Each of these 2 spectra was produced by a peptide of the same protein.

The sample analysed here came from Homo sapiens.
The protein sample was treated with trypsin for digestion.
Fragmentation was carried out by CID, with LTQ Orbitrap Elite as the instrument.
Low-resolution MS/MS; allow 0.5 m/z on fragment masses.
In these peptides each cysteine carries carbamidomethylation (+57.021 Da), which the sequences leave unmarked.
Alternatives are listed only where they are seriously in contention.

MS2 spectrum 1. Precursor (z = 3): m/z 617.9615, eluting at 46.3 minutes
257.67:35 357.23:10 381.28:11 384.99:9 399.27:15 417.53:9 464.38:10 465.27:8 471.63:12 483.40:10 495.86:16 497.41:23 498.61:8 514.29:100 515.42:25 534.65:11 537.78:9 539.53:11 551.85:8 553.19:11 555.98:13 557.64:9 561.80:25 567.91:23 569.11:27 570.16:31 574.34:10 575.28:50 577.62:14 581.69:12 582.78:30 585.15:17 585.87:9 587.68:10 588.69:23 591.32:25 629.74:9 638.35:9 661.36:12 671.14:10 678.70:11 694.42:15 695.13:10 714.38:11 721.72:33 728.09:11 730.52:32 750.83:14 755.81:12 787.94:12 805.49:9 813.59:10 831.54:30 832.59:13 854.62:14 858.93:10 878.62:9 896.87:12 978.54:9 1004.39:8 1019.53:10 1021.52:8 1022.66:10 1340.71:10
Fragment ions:
* 514.29 = y4
* 575.28 = y13^3+
* 257.67 = y4^2+
* 730.52 = y6
* 570.16 = y9^2+
* 831.54 = y7
* 561.80 = b8^2+
* 515.42 = y4 isotope
* 399.27 = b3
* 832.59 = y7 isotope
* 714.38 = b5
* 381.28 = b3-18
* 678.70 = y10^2+
* 805.49 = y12^2+
* 978.54 = y8
* 417.53 = y3
* 1021.52 = b7
Top hit: ELRPW(+31.99)CFTTDPNKR (90%)

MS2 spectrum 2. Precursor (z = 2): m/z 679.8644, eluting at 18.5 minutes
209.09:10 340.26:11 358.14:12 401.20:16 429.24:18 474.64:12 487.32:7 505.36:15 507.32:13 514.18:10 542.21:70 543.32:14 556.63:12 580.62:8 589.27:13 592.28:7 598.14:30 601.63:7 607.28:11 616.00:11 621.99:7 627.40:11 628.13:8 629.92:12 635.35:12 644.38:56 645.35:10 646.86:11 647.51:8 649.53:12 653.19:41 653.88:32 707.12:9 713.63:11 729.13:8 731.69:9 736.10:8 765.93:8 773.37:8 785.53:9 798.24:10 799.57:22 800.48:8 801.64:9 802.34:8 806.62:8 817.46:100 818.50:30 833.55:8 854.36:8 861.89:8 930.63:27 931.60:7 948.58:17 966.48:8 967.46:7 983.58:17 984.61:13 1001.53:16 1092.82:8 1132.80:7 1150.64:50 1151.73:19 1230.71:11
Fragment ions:
* 817.46 = y7
* 542.21 = b5
* 644.38 = y11^2+
* 1150.64 = y10
* 818.50 = y7 isotope
* 930.63 = y8
* 1151.73 = y10 isotope
* 429.24 = b4
* 983.58 = b9-18
* 1001.53 = b9
* 401.20 = a4
* 505.36 = y4
* 543.32 = b5 isotope
* 984.61 = b9-18 isotope
* 358.14 = y3
* 340.26 = y3-18
* 514.18 = a5
* 209.09 = b2
* 854.36 = b8
* 931.60 = y8 isotope
* 487.32 = y4-18
* 1132.80 = y10-18
Top hit: AHGYIPSKFPNK (99%)

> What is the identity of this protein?
Plasminogen (PLG, P00747).

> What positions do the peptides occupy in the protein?
AHGYIPSKFPNK (216-227), ELRPWCFTTDPNKR (240-253).

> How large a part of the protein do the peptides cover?
Residues covered: 26; residues in the protein: 810; coverage: 3%.